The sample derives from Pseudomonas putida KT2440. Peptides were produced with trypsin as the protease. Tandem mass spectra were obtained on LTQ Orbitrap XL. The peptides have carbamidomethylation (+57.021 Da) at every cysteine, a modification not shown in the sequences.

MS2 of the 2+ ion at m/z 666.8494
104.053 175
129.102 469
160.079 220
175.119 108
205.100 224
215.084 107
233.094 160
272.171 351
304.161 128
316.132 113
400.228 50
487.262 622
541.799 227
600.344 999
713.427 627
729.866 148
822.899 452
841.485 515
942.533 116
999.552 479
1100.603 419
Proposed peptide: MTTGTQIISQPR (secure, 99%)
Modifications: none | Elemental formula: C55H97N17O19S | Error: -1.9 ppm | Explained intensity: 79% | Cleavages seen: 10 of 11 | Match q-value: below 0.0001 | Organism: Pseudomonas putida
Marked peaks: immonium M (104.05) | y1 (175.12) | a2 (205.10) | b2-H2O (215.08) | b2 (233.09) | y2 (272.17) | b3-H2O (316.13) | y3 (400.23) | y4 (487.26) | y10-H2O++ (541.80) | y5 (600.34) | y6 (713.43) | y7 (841.49) | y8 (942.53) | y9 (999.55) | y10 (1100.60)